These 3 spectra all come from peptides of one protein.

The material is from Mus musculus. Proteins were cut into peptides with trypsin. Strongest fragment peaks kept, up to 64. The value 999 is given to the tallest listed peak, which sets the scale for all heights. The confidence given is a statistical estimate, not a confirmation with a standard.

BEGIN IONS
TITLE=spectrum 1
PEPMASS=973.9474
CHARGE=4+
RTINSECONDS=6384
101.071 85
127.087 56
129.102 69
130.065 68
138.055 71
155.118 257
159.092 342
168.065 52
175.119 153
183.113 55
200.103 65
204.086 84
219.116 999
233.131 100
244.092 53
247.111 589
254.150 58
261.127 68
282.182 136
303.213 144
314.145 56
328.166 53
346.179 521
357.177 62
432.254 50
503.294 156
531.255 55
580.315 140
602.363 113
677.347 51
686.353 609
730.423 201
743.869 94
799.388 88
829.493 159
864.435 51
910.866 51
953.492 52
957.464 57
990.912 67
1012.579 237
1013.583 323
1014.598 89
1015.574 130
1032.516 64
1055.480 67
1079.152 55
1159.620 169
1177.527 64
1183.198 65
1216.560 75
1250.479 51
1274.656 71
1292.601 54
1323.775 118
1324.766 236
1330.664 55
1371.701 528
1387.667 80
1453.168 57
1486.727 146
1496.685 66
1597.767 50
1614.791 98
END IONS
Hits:
  M[+15.9949]VVGGAQAGDSGTYHC[+57.0215]TAAEWIQDPDGSWVQVAEKR: near certain
Fragment ions:
ion	m/z
Q immonium	101.071
W immonium	159.092
y1	175.119
b2-CH4SO	183.113
internal AQ	200.103
a2	219.116
internal QD	244.092
b2	247.111
b3-CH4SO	282.182
y2	303.213
internal GGAQ	314.145
b3-H2O	328.166
b3	346.179
internal IQD	357.177
y3	432.254
y4	503.294
b6	531.255
y10++	580.315
y5	602.363
y12-H2O++	677.347
y12++	686.353
y6	730.423
y13++	743.869
y14-NH3++	799.388
y7	829.493
y15++	864.435
y8	1015.574
y10	1159.620
y33+++	1183.198
y11	1274.656
y12	1371.701
y13	1486.727
y14-NH3	1597.767
y14	1614.791

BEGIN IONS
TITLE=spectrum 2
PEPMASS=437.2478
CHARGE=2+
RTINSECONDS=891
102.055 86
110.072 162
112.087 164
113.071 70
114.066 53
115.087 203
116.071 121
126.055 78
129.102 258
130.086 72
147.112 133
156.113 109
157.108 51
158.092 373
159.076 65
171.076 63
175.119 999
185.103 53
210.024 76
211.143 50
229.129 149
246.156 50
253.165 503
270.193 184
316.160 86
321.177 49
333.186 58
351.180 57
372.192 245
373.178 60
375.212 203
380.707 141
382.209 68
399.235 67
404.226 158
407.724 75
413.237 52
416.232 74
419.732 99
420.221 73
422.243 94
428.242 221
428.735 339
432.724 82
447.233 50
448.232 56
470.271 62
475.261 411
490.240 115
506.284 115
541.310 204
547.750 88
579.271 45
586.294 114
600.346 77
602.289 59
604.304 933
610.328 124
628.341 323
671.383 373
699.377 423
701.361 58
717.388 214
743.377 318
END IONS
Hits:
  LREAASAR: near certain
Fragment ions:
ion	m/z
E immonium	102.055
R-NH3 immonium	112.087
y1-H2O	157.108
y1-NH3	158.092
internal AS	159.076
y1	175.119
y2-NH3	229.129
y2	246.156
b2-NH3	253.165
b2	270.193
y3-NH3	316.160
y3	333.186
y7-NH3++	372.192
y7++	380.707
b3-NH3	382.209
b3	399.235
y4	404.226
precursor-H2O++	428.242
precursor-NH3++	428.735
b4	470.271
y5	475.261
b5	541.310
y6-H2O	586.294
a6	600.346
y6	604.304
b6-H2O	610.328
b6	628.341
a7	671.383
b7	699.377
y7-NH3	743.377

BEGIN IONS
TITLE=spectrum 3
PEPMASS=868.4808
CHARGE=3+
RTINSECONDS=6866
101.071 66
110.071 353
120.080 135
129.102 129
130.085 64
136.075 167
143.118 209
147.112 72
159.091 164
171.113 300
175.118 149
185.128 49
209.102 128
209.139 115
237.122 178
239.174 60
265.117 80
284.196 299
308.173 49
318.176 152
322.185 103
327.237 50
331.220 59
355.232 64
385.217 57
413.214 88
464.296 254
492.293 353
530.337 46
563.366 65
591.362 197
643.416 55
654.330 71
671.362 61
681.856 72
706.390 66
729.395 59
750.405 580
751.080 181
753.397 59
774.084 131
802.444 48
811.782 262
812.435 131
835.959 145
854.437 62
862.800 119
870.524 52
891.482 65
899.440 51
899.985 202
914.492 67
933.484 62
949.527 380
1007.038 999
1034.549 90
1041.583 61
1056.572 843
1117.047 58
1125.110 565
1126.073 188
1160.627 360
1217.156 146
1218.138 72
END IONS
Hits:
  AVLAHVDVQTLSSQLAVTVGPGERR: near certain
Fragment ions:
ion	m/z
Q immonium	101.071
H immonium	110.071
a2	143.118
b2	171.113
y1	175.118
internal LA	185.128
internal AH	209.102
b3	284.196
internal AHV	308.173
internal LAH	322.185
a4	327.237
y2	331.220
b4	355.232
a5	464.296
b5	492.293
a6	563.366
b6	591.362
y6-NH3	654.330
y6	671.362
b7	706.390
y7-NH3	753.397
y22+++	774.084
y23+++	811.782
y16++	835.959
y8-NH3	854.437
precursor-NH3+++	862.800
y17-NH3++	891.482
y17++	899.985
y18++	949.527
y19++	1007.038
b10	1034.549
y10	1041.583
y20++	1056.572
y21++	1125.110
y22++	1160.627
y23++	1217.156

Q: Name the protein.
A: Immunoglobulin superfamily member 8 (Igsf8, Q8R366).

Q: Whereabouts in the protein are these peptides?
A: MVVGGAQAGDSGTYHCTAAEWIQDPDGSWVQVAEKR (253-288), AVLAHVDVQTLSSQLAVTVGPGERR (289-313), LREAASAR (417-424).

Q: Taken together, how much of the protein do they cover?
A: Coverage: 69 of 611 residues, 11%.